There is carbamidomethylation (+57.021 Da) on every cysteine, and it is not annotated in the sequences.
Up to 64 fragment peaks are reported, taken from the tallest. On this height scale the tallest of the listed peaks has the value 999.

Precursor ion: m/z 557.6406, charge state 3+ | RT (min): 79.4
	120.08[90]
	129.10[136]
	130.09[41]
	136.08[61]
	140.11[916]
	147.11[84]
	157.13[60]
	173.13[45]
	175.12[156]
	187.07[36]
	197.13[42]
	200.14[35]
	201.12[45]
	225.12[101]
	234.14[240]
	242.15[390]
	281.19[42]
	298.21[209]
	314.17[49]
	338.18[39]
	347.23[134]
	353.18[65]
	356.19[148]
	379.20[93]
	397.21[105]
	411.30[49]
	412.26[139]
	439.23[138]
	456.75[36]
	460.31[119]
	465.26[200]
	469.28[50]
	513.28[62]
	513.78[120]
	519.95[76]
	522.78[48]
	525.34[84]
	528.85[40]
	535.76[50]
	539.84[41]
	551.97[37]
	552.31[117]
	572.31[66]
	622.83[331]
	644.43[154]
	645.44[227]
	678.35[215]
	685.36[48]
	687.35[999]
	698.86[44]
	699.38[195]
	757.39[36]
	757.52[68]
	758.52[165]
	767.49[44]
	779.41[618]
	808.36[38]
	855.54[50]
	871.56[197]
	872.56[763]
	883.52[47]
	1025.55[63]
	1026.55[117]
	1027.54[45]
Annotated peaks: 687.35: y11++, 779.41: y12++, 622.83: y10++, 678.35: y11-H2O++, 298.21: b2, 465.26: y7++, 175.12: y1, 519.95: y12+++, 572.31: y9++, 522.78: y8++, 685.36: y5-NH3, 281.19: b2-NH3, 551.97: parent-NH3+++, 456.75: y7-NH3++
Best match: IK[Propionyl]ETVDQVEELRR (confidence 0.90)
Theoretical neutral mass: 1669.8999 Da
Error: +0.0 ppm
Share of listed intensity explained: 33%
Bonds covered: 7 of 12
Source protein: Cytoplasmic dynein 1 heavy chain 1 (DYNC1H1, Q14204)
Protein positions: 3208-3220
Observed mass: 1669.900 Da
Order taken from the database: Q7-R12

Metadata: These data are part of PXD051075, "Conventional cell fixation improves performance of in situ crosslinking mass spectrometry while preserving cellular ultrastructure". The study covers Escherichia coli and Homo sapiens. Conditions of this sample: strain: A549; material: cells; treatment: 4% formaldehyde fixation; dose: 1 mM labeling reagent; time: 30 min labeling; medium: Ham's F-12K with 10% FBS. Protease: trypsin. The spectra come from Orbitrap Eclipse, and fragmentation was by HCD.